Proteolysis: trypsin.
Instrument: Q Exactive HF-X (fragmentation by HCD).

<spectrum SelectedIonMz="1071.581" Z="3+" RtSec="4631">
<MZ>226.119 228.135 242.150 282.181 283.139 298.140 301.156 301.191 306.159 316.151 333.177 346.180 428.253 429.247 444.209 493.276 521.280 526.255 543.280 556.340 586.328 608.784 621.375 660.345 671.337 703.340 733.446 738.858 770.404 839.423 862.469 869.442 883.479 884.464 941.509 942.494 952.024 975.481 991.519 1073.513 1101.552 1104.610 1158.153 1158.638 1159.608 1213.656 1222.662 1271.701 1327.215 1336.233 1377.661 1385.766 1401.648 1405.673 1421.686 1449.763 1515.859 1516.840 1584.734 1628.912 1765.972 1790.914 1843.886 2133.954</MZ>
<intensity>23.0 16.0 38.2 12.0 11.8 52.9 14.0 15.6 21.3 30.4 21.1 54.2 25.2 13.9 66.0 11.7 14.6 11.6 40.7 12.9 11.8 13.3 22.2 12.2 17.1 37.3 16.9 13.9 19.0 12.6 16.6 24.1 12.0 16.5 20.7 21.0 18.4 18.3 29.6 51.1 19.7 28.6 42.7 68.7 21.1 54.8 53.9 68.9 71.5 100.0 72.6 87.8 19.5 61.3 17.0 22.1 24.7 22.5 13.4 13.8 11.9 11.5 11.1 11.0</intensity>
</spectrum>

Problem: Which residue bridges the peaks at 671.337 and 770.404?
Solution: It works out to 99.067, which fits valine (V) (residue mass 99.068).

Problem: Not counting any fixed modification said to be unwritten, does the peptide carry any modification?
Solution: No, none to report.

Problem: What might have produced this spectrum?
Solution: DSLQVQVQGNQIHHLGQLLLEEYRLPGK - 0.99

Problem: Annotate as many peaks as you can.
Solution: y23-NH3^2 at 1327.215; y22^2 at 1271.701; b4 at 444.209; y21-NH3^2 at 1213.656; b3-H2O at 298.140; y20^2 at 1158.153; b5 at 543.280; b3 at 316.151; y8 at 991.519; y9 at 1104.610; internal-SLQV at 428.253; y13 at 1515.859; b16-NH3^2 at 869.442; b7 at 770.404; y16^2 at 952.024; b6 at 671.337; y6 at 733.446; y7 at 862.469; y3 at 301.191; y14 at 1628.912; y15 at 1765.972; b5-NH3 at 526.255